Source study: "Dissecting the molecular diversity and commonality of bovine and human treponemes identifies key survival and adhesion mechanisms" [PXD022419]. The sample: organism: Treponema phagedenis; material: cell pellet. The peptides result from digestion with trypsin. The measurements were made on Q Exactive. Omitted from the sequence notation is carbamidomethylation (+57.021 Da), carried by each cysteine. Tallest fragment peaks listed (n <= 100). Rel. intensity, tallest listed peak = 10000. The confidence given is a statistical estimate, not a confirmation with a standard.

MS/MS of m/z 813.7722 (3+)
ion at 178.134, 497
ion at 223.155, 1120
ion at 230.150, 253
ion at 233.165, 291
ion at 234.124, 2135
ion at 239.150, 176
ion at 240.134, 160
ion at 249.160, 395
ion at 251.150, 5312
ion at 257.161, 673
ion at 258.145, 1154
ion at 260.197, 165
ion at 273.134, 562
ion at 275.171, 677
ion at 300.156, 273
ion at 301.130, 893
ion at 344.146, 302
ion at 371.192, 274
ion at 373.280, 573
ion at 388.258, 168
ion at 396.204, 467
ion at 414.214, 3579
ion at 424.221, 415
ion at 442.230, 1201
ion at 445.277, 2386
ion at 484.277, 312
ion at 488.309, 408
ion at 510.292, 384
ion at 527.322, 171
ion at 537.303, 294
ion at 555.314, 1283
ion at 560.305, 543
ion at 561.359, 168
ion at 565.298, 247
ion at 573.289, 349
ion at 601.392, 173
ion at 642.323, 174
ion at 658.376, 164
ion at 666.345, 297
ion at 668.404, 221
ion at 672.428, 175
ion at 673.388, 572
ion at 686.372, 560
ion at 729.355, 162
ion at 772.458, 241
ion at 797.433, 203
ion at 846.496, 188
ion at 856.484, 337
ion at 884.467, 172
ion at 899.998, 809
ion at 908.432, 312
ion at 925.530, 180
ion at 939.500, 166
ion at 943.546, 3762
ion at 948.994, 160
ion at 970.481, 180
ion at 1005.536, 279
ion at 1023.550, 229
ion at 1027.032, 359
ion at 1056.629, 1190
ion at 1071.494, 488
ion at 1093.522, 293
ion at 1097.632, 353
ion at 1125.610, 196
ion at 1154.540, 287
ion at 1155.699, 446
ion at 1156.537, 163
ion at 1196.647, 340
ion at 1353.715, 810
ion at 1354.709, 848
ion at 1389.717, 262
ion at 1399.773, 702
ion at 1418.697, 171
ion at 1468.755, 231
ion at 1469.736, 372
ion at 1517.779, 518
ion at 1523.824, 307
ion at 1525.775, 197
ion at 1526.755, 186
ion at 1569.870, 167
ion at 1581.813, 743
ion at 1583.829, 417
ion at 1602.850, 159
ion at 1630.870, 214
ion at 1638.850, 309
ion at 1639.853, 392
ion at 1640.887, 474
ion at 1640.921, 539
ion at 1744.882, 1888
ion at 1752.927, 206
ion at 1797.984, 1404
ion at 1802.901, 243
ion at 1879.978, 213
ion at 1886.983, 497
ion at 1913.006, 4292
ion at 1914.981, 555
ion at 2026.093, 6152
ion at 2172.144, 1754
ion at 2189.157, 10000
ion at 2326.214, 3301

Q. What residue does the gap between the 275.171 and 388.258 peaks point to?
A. The gap equals 113.087 and corresponds to leucine or isoleucine (L/I), which has a residue mass of 113.084.

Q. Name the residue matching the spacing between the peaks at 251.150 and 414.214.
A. For a gap of 163.064, the match is tyrosine (Y), with residue mass 163.063.

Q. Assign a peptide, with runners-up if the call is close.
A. IHYLDSAATSQRPQVVLDGLQK (prob. 99%)

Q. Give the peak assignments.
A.
2189.157: y20
2026.093: y19
251.150: b2
1913.006: y18
414.214: b3
2326.214: y21
445.277: y4
2172.144: y20-17
1797.984: y17
258.145: y2-17
223.155: a2
301.130: internal-HY
275.171: y2
257.161: y2-18
673.388: y6
273.134: internal-HY-28
560.305: y5
396.204: b3-18
772.458: y7
642.323: b5
388.258: y3
729.355: b6

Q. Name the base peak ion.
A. m/z 2189.157: y20, the last 20 residues (YLDSAATSQRPQVVLDGLQK), charge 1+.

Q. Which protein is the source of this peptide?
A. Cysteine desulfurase (csd, A0A0B7GYR1, Treponema phagedenis), residues 15 to 36; number of other genes with the same peptide: 1.

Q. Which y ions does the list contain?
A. y2, y3, y4, y5, y6, y7, y17, y18, y19, y20 and y21.